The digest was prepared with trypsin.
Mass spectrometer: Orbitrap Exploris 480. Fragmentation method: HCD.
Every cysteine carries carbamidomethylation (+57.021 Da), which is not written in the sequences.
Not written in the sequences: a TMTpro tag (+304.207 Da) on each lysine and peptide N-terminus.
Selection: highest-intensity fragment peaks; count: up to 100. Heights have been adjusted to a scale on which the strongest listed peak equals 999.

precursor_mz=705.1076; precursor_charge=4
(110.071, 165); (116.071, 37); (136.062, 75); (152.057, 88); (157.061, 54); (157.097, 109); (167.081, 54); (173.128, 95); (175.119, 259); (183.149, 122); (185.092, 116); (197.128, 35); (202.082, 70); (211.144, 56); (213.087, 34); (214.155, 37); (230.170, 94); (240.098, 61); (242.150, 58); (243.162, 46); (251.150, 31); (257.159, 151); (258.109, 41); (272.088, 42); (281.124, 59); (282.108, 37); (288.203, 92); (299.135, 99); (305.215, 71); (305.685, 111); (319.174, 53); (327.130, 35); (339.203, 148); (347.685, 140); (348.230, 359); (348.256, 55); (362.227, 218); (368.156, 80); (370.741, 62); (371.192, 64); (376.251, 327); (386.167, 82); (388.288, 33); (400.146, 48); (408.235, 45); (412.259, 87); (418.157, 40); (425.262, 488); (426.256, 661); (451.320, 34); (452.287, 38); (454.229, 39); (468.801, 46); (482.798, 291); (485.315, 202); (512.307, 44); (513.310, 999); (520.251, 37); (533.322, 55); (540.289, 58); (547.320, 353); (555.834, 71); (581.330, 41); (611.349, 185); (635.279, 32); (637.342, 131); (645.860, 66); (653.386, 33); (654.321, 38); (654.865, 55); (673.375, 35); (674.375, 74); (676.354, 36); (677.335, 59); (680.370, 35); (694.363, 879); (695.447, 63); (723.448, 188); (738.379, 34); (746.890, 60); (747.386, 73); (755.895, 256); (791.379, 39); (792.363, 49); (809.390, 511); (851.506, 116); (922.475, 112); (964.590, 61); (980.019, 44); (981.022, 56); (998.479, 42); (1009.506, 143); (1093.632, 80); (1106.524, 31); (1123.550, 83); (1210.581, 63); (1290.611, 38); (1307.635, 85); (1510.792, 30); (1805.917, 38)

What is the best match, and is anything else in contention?
AHPLQLEQSSDPSNSIDGPDHLR
Match probability: 99%
Also possible: none close

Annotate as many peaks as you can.
110.071 Imm-H
157.097 internal-PS-CO
167.081 internal-PS-H2O
175.119 y1+
183.149 internal-PL-CO
185.092 internal-PS
202.082 internal-SN
211.144 internal-PL
213.087 internal-DP
214.155 internal-LQ-CO
240.098 internal-EQ-H2O
242.150 internal-LQ
251.150 internal-HL
257.159 b2++
258.109 internal-EQ
281.124 internal-PSN-H2O
288.203 y2+
299.135 internal-PSN
305.215 cleaved tag
305.685 b3++
319.174 y5++
339.203 internal-PLQ
347.685 y6++
348.256 a1+
362.227 b4++
371.192 internal-QLE
376.251 b1+
386.167 internal-PSNS
408.235 y3-NH3+
418.157 internal-QSSD
425.262 y3+
426.256 b5++
452.287 internal-PLQL
482.798 b6++
485.315 a2+
513.310 b2+
540.289 y4+
547.320 b7++
581.330 internal-PLQLE
611.349 b8++
637.342 y5+
645.860 b9-H2O++
654.321 y12++
654.865 b9++
676.354 y6-H2O+
677.335 y6-NH3+
694.363 y6+
723.448 b4+
746.890 b11-H2O++
747.386 b11-NH3++
755.895 b11++
791.379 y7-H2O+
792.363 y7-NH3+
809.390 y7+
851.506 b5+
922.475 y8+
964.590 b6+
1009.506 y9+
1093.632 b7+
1106.524 y10-NH3+
1123.550 y10+
1210.581 y11+
1290.611 y12-NH3+
1307.635 y12+
1510.792 b11+

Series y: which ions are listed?
y1, y2, y3, y4, y5, y6, y7, y8, y9, y10, y11 and y12.

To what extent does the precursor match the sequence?
We calculate m/z 705.1076, so the error is 0.0 ppm.

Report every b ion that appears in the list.
b1, b2, b3, b4, b5, b6, b7, b8, b9 and b11.

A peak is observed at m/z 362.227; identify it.
The ion at m/z 362.227 is b4++, corresponding to the first 4 residues (AHPL), charge 2+.